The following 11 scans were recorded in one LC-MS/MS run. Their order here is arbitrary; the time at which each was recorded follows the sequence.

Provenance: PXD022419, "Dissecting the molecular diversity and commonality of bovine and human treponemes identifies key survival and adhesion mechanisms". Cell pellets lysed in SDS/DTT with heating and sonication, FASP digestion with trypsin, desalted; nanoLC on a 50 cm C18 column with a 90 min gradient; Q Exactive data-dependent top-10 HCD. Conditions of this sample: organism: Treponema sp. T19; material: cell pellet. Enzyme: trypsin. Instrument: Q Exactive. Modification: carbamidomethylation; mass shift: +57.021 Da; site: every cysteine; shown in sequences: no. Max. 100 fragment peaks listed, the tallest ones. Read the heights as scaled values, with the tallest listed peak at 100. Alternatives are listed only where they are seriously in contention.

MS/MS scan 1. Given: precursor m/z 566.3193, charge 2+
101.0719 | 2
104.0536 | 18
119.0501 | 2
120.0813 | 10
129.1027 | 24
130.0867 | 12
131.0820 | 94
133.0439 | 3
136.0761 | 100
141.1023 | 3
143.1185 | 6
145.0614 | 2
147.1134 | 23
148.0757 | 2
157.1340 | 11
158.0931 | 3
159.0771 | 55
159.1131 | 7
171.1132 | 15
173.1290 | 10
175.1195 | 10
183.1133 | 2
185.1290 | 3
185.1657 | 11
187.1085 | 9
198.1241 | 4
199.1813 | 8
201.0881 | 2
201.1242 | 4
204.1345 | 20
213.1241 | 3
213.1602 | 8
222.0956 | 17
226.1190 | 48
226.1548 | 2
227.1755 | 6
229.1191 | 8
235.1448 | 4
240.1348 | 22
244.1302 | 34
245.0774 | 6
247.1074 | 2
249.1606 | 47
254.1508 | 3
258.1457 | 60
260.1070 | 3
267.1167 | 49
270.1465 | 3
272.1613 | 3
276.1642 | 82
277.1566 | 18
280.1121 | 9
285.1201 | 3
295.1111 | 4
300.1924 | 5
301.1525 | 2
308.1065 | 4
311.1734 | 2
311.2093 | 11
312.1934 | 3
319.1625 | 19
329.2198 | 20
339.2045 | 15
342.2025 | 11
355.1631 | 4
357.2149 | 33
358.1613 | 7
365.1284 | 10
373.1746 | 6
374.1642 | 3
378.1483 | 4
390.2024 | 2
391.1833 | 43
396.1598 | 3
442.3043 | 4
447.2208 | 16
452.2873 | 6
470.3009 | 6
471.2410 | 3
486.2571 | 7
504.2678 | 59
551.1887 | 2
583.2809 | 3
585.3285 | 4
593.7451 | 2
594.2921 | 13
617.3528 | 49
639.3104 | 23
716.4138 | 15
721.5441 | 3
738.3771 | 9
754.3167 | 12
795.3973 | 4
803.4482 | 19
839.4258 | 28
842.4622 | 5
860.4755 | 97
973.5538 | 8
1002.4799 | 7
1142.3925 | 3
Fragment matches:
ion	m/z
y1	147.1134
y3	391.1833
y4	504.2678
y5	617.3528
y6	716.4138
y7	803.4482
y8	860.4755
y9	973.5538
b2	159.0771
b3	272.1613
y1-H2O	129.1027
y1-NH3	130.0867
y2-H2O	258.1457
y3-H2O	373.1746
y4-H2O	486.2571
y8-H2O	842.4622
b3-H2O	254.1508
b4-H2O	311.1734
a2	131.0820
int GSV-H2O	226.1190
int GSV	244.1302
int SVI	300.1924
int ILD	342.2025
int IGSV	357.2149
int LDE	358.1613
Assignment: SAIGSVILDEK
Certainty: firm
tR = 47.1 min

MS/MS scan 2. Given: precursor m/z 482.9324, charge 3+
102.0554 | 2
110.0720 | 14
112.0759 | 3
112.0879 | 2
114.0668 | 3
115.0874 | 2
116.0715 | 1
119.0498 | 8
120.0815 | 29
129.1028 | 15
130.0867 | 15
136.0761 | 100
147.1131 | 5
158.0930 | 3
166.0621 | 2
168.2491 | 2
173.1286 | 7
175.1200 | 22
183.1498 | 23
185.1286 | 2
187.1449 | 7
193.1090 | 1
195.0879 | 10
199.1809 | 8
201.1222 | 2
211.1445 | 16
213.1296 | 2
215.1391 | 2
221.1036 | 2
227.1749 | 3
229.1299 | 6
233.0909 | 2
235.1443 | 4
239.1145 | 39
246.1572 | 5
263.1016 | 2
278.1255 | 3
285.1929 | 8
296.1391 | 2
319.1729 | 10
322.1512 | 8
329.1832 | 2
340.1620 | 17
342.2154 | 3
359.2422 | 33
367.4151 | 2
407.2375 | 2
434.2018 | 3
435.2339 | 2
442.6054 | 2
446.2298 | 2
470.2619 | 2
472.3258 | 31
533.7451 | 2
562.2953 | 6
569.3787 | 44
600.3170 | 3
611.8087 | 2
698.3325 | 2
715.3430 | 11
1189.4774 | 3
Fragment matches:
ion	m/z
y1	175.1200
y2	246.1572
y3	359.2422
y4	472.3258
y5	569.3787
y5²⁺	285.1929
b2	239.1145
b3	340.1620
b5	600.3170
b6	715.3430
y1-NH3	158.0930
y2-NH3	229.1299
y3-NH3	342.2154
b2-H2O	221.1036
b3-H2O	322.1512
b4-H2O	435.2339
int PI-CO	183.1498
int IA	185.1286
int TL-CO	187.1449
int II-CO	199.1809
int PI	211.1445
int TL	215.1391
int II	227.1749
int FD	263.1016
imm(H)	110.0720
imm(R-NH3)	112.0879
imm(F)	120.0815
imm(Y)	136.0761
Assignment: THTLFDYPIIAR
Certainty: firm
tR = 89.6 min

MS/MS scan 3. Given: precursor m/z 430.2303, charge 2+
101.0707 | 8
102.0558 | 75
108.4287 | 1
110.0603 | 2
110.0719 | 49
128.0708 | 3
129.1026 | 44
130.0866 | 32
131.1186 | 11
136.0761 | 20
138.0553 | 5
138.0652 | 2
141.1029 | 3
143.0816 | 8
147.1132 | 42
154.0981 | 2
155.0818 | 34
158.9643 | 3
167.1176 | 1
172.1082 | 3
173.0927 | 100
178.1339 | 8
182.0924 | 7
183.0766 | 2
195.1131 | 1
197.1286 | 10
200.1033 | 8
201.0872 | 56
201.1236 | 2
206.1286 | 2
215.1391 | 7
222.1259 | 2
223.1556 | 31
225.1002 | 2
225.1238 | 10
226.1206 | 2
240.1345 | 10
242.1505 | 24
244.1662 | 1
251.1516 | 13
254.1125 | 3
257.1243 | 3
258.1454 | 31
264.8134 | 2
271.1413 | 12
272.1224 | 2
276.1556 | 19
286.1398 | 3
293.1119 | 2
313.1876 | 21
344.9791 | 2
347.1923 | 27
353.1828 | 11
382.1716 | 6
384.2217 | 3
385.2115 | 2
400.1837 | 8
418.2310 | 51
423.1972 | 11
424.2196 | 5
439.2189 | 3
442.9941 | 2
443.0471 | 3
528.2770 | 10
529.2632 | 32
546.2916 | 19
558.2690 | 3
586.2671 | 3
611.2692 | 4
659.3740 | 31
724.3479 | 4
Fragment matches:
ion	m/z
y1	147.1132
y2	276.1556
y3	347.1923
y4	418.2310
y5	546.2916
y6	659.3740
b2	201.0872
y1-H2O	129.1026
y1-NH3	130.0866
y2-H2O	258.1454
y5-H2O	528.2770
y5-NH3	529.2632
b2-H2O	183.0766
b4-H2O	424.2196
a2	173.0927
int AA	143.0816
int QA-CO	172.1082
int QA	200.1033
int IQ	242.1505
int AAE-H2O	254.1125
int QAA	271.1413
int AAE	272.1224
int IQA	313.1876
int QAAE	400.1837
imm(Q)	101.0707
imm(E)	102.0558
Assignment: AEIQAAEK
Certainty: firm
Likely co-fragmented peptide: HIGDYEK (2+, m/z 431.21): b2 251.1516, b4 423.1972, y3 439.2189, b5 586.2671, y5 611.2692, y6 724.3479
tR = 17.8 min

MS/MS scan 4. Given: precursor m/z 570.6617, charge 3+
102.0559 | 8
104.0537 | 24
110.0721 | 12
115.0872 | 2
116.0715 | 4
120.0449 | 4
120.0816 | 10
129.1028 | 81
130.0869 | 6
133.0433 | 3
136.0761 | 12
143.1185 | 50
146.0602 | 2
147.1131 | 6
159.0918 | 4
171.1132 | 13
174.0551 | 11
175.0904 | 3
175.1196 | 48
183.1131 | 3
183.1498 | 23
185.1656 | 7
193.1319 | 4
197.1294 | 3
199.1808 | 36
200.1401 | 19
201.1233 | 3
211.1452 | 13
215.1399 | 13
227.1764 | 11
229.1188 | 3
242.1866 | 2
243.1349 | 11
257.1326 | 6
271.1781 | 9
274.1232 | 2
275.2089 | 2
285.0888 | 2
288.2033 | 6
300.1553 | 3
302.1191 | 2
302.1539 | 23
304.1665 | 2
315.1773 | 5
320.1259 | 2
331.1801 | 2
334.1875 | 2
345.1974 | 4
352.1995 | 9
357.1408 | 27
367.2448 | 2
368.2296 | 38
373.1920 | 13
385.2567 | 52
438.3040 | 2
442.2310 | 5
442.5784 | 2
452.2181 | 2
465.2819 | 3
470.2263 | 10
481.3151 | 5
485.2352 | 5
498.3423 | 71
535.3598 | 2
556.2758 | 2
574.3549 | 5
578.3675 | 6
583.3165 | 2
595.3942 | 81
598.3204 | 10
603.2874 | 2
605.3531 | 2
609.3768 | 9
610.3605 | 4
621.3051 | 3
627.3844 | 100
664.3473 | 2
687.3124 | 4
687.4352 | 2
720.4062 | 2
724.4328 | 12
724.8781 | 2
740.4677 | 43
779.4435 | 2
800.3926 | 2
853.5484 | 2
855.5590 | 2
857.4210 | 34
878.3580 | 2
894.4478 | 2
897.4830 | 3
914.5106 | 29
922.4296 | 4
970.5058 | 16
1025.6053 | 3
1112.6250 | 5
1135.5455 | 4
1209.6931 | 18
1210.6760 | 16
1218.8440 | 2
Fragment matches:
ion	m/z
y1	175.1196
y2	288.2033
y3	385.2567
y3²⁺	193.1319
y4	498.3423
y5	627.3844
y6	740.4677
y7	853.5484
y9	1025.6053
y10	1112.6250
y11	1209.6931
y11²⁺	605.3531
b2	171.1132
b3	302.1539
b4	373.1920
b9	857.4210
b10	970.5058
y2-NH3	271.1781
y3-H2O	367.2448
y3-NH3	368.2296
y4-NH3	481.3151
y5-H2O	609.3768
y5-NH3	610.3605
b7-H2O²⁺	334.1875
a2	143.1185
a4	345.1974
int LP-CO	183.1498
int II-CO	199.1808
int AK	200.1401
int DI-CO	201.1233
int LP	211.1452
int IE-CO	215.1399
int II	227.1764
int DI	229.1188
int IE	243.1349
int MAK	331.1801
int PSGD	357.1408
int PSGDI	470.2263
imm(E)	102.0559
imm(M)	104.0537
Assignment: GLMAKPSGDIIELPIR
Certainty: firm
tR = 88.7 min

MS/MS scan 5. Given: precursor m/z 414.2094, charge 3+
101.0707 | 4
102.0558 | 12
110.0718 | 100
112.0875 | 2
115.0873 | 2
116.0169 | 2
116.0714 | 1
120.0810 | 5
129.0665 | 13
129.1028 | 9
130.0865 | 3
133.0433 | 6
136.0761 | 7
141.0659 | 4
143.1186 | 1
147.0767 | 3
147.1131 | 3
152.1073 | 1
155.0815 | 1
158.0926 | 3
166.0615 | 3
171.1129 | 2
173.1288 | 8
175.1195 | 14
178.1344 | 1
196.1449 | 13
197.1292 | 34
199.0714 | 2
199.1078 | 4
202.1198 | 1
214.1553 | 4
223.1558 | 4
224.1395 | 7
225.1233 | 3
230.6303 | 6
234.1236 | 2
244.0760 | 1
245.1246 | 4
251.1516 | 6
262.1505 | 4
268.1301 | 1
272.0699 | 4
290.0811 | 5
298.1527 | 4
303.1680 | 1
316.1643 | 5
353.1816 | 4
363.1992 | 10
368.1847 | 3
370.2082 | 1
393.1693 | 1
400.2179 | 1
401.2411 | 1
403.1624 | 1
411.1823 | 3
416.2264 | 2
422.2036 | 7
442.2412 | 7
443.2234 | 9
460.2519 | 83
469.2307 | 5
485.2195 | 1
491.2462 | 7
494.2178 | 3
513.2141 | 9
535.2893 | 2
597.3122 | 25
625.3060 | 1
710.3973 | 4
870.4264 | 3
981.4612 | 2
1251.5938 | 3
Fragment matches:
ion	m/z
y1	175.1195
y2	262.1505
y3	363.1992
y4	460.2519
y4²⁺	230.6303
y5	597.3122
y6	710.3973
y7	870.4264
y1-NH3	158.0926
y2-NH3	245.1246
y4-H2O	442.2412
y4-NH3	443.2234
y8-H2O	981.4612
b2-H2O	224.1395
b2-NH3	225.1233
b3-H2O	353.1816
b4-H2O	513.2141
a1	101.0707
a2	214.1553
int PT-CO	171.1129
int PT	199.1078
int LH-CO	223.1558
int LH	251.1516
int EC-H2O	272.0699
int EC	290.0811
int LEC	403.1624
int CLH	411.1823
imm(E)	102.0558
imm(H)	110.0718
imm(R-NH3)	112.0875
imm(C(cam))	133.0433
Assignment: QLECLHPTSR
Certainty: firm
tR = 24.4 min

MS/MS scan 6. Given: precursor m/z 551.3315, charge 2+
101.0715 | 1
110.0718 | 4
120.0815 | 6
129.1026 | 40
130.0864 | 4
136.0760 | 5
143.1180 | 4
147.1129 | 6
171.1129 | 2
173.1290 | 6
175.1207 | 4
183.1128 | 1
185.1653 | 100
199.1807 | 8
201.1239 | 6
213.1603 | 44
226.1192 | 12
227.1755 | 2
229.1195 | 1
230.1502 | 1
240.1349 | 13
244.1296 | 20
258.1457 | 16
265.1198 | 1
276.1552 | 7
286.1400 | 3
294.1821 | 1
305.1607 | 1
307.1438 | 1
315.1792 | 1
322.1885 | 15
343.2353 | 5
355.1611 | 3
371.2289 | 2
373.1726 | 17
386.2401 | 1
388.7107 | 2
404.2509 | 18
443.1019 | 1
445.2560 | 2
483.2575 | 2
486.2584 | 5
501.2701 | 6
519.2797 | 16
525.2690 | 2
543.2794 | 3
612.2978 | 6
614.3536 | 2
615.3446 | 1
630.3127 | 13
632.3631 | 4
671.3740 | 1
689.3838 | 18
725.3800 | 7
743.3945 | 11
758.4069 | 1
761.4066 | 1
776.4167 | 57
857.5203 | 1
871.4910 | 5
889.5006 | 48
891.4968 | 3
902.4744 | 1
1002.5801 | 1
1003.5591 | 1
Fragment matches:
ion	m/z
y1	147.1129
y2	276.1552
y3	404.2509
y4	519.2797
y5	632.3631
y6	689.3838
y7	776.4167
y7²⁺	388.7107
y8	889.5006
y8²⁺	445.2560
y9	1002.5801
b2	213.1603
y1-H2O	129.1026
y1-NH3	130.0864
y2-H2O	258.1457
y3-H2O	386.2401
y4-H2O	501.2701
y5-H2O	614.3536
y6-H2O	671.3740
y7-H2O	758.4069
y8-H2O	871.4910
a2	185.1653
int GI-CO	143.1180
int GI	171.1129
int IS-CO	173.1290
int IS-H2O	183.1128
int II-CO	199.1807
int IS	201.1239
int II	227.1755
int ID	229.1195
int DK	244.1296
int GID	286.1400
int DKE-H2O	355.1611
int IISG	371.2289
int DKE	373.1726
int IDKE	486.2584
Assignment: VIISGIDKEK
Certainty: firm
tR = 28.6 min

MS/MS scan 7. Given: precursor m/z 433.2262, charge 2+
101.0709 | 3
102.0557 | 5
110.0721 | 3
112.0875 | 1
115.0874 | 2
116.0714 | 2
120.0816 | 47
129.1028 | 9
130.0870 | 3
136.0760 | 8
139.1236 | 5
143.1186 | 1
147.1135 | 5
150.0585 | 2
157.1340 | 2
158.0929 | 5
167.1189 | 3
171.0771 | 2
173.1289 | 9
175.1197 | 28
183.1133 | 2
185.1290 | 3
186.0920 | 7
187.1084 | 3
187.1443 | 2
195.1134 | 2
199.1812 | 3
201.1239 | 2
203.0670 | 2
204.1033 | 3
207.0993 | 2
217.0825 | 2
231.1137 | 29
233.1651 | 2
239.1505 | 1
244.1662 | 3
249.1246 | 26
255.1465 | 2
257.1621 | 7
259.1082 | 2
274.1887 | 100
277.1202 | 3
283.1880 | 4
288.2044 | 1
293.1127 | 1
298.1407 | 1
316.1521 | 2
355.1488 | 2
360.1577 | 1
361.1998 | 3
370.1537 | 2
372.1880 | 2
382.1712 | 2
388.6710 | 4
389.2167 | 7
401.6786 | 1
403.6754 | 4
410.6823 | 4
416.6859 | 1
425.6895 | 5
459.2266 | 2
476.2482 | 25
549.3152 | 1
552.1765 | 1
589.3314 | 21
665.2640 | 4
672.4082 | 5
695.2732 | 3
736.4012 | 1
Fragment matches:
ion	m/z
y1	175.1197
y2	274.1887
y3	389.2167
y4	476.2482
y5	589.3314
y6	736.4012
b2	277.1202
y1-NH3	158.0929
y2-NH3	257.1621
b2-H2O	259.1082
b4-H2O	459.2266
a1	102.0557
a2	249.1246
int LS-CO	173.1289
int LS-H2O	183.1133
int LS	201.1239
int SD	203.0670
int LSD-H2O	298.1407
int LSD	316.1521
imm(R-NH3)	112.0875
imm(F)	120.0816
Assignment: EFLSDVR
Certainty: firm
tR = 39.5 min

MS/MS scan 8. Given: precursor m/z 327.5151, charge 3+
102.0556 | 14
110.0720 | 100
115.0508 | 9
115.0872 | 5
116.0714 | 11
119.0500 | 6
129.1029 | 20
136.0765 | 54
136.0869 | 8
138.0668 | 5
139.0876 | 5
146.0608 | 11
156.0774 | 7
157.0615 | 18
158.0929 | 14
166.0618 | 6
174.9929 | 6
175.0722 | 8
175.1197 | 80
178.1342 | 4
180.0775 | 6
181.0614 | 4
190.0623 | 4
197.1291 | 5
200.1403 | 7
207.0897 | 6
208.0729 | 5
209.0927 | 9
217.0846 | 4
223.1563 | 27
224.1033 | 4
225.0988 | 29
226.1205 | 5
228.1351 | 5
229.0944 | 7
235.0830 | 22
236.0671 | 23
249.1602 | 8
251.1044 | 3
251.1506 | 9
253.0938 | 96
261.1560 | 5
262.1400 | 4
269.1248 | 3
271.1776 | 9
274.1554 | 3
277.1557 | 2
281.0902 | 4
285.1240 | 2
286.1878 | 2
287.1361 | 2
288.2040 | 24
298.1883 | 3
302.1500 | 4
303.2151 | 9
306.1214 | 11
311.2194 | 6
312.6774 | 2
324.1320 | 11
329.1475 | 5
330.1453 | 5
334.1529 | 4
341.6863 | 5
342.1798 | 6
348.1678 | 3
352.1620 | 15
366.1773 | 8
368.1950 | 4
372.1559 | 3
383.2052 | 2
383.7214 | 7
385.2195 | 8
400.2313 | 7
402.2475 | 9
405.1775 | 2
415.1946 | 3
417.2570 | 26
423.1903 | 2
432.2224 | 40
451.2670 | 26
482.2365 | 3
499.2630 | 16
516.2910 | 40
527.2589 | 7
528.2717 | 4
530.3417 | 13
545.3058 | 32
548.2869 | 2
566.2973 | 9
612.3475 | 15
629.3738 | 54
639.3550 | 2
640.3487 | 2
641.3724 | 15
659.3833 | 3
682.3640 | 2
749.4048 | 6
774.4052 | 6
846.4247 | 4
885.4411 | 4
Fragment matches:
ion	m/z
y1	175.1197
y2	288.2040
y3	402.2475
y4	516.2910
y5	629.3738
y6²⁺	383.7214
b3	352.1620
y1-NH3	158.0929
y2-NH3	271.1776
y3-NH3	385.2195
y4-NH3	499.2630
y5-NH3	612.3475
y6-NH3	749.4048
b3-H2O	334.1529
int INN	342.1798
int DHI	366.1773
imm(H)	110.0720
Assignment: VDHINNLR
Certainty: firm
tR = 21.4 min

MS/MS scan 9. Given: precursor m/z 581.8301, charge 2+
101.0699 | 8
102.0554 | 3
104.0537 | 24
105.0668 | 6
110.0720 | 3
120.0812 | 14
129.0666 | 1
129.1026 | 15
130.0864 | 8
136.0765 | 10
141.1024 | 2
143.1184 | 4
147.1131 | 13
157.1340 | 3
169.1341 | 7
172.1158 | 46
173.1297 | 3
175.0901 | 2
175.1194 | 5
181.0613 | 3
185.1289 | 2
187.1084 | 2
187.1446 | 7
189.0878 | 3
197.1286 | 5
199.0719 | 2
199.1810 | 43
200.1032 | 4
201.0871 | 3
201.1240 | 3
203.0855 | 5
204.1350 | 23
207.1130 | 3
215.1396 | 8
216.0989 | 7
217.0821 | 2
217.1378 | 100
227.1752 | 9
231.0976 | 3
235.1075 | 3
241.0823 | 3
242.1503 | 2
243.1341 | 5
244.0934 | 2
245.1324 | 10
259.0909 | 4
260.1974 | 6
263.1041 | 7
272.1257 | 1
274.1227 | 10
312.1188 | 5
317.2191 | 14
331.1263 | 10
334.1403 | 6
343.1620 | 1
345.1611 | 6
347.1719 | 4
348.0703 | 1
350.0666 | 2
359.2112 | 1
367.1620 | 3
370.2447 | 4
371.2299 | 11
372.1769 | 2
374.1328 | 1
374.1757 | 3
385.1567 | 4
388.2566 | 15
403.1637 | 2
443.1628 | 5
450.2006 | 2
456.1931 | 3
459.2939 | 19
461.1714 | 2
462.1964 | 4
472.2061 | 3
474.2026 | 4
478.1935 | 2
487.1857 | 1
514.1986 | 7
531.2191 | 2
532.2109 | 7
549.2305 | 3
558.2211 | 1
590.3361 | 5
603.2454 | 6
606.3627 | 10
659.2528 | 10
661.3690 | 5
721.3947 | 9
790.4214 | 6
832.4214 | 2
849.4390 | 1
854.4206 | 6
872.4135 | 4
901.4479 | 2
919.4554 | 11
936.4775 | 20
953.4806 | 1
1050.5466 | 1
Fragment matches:
ion	m/z
y1	147.1131
y2	260.1974
y3	388.2566
y4	459.2939
y5	606.3627
y6	721.3947
y8	936.4775
b2	227.1752
y1-H2O	129.1026
y1-NH3	130.0864
y3-H2O	370.2447
y3-NH3	371.2299
y7-NH3	832.4214
y8-NH3	919.4554
a2	199.1810
int SQD	331.1263
int DFA	334.1403
int FAQ	347.1719
int QDFA	462.1964
int SQDF	478.1935
imm(Q)	101.0699
imm(F)	120.0812
Assignment: LLSQDFAQLK
Certainty: firm
Likely co-fragmented peptide: MIEEAMAAIGK (2+, m/z 582.30): y2 204.1350, b2 245.1324, y3 317.2191, b3 374.1757, y6 590.3361, y7 661.3690
tR = 49.7 min

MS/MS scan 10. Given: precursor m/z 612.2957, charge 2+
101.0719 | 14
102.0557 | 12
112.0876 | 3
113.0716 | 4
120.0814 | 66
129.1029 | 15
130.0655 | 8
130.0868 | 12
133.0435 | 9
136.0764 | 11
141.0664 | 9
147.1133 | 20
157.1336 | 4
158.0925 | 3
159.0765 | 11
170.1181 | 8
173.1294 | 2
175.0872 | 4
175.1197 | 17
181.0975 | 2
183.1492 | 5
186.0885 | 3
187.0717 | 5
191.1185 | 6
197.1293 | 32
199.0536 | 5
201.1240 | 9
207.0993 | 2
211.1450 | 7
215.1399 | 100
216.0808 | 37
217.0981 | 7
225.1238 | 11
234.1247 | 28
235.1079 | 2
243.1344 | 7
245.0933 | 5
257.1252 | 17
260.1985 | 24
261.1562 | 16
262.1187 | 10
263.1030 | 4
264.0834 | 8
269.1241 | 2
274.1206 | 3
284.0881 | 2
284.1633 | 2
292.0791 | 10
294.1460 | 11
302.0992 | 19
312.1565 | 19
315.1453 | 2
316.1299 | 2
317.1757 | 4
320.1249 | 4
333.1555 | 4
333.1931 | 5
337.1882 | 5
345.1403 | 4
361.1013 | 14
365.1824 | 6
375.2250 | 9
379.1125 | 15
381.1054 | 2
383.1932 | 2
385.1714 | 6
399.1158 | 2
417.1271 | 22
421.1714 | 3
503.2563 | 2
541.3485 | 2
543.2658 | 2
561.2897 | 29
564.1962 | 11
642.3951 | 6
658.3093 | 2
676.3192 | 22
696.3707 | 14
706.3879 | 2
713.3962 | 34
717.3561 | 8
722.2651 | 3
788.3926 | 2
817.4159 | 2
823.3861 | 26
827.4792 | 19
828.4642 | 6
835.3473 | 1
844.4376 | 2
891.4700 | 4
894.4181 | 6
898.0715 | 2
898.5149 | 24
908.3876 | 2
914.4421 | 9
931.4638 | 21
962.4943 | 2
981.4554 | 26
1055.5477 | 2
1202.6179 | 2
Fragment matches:
ion	m/z
y1	147.1133
y2	260.1985
y3	375.2250
y5	561.2897
y6	676.3192
y7	823.3861
y8	894.4181
y9	981.4554
b2	243.1344
y1-H2O	129.1029
y1-NH3	130.0868
y6-H2O	658.3093
b2-H2O	225.1238
b3-H2O	312.1565
b4-H2O	383.1932
a1	102.0557
a2	215.1399
int DGE-H2O	284.0881
int DGE	302.0992
int FDG	320.1249
int DGED	417.1271
int SAFD	421.1714
imm(F)	120.0814
Assignment: EISAFDGEDIK
Certainty: firm
Likely co-fragmented peptide: CMSMPLVRDN (2+, m/z 611.78): b2 292.0791, b3 379.1125, y4 503.2563, y6 713.3962, y7 844.4376, y8 931.4638
tR = 44.6 min

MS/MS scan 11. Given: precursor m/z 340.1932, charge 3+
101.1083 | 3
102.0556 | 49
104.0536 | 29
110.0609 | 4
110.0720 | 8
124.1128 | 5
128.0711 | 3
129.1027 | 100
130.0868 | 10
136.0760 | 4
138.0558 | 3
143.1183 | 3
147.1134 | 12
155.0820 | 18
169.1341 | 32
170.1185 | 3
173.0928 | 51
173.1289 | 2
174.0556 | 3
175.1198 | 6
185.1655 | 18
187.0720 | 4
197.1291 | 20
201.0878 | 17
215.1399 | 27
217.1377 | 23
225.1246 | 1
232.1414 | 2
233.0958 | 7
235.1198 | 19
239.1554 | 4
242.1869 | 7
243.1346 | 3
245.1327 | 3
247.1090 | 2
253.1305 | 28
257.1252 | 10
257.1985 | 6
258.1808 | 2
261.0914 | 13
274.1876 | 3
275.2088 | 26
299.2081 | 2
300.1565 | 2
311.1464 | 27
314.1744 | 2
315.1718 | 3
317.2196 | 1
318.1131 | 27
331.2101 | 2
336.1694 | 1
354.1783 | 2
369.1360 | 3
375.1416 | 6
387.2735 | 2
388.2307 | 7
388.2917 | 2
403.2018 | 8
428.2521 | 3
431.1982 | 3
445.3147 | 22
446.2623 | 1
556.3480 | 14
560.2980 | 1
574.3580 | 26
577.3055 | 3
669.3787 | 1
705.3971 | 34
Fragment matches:
ion	m/z
y1	147.1134
y2	275.2088
y3	388.2917
y4	445.3147
y5	574.3580
y6	705.3971
b2	201.0878
b3	314.1744
y1-H2O	129.1027
y1-NH3	130.0868
y2-H2O	257.1985
y2-NH3	258.1808
y5-H2O	556.3480
a2	173.0928
int GLK	299.2081
int EGL	300.1565
int MEG	318.1131
int EGLK	428.2521
int IMEG	431.1982
imm(K)	101.1083
imm(E)	102.0556
imm(M)	104.0536
Assignment: AEIMEGLKK
Certainty: firm
tR = 27.8 min